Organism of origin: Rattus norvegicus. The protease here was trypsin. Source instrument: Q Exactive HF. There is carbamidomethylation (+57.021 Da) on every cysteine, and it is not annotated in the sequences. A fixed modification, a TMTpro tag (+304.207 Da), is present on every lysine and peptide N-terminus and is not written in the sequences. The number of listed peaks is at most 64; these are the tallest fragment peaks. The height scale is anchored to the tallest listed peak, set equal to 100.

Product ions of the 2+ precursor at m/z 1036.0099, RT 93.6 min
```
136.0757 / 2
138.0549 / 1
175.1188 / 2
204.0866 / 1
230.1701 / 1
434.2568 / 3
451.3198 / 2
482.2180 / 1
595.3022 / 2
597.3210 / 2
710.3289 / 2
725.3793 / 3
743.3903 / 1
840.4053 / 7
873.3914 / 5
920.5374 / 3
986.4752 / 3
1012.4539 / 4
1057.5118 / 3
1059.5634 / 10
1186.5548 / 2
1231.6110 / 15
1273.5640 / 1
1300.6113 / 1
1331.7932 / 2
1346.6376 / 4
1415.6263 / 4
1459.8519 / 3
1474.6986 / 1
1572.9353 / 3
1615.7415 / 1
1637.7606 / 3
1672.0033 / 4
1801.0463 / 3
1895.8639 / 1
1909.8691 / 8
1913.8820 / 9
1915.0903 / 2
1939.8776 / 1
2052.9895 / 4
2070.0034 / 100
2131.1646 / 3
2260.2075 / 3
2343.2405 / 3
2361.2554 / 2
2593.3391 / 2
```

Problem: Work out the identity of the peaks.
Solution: 175.1188 [y1+], 1059.5634 [y9+], 1231.6110 [y11+], 1346.6376 [y12+], 1474.6986 [y13+], 1637.7606 [y14+], 434.2568 [b1+], 597.3210 [b2+], 725.3793 [b3+], 840.4053 [b4+], 1012.4539 [b6+], 1273.5640 [b9+], 136.0757 [immonium Y]

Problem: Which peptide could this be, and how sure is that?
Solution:
1. EYQN(+0.98)GDGFGYLLSFR (confidence 99%)

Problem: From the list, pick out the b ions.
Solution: b1, b2, b3, b4, b6 and b9.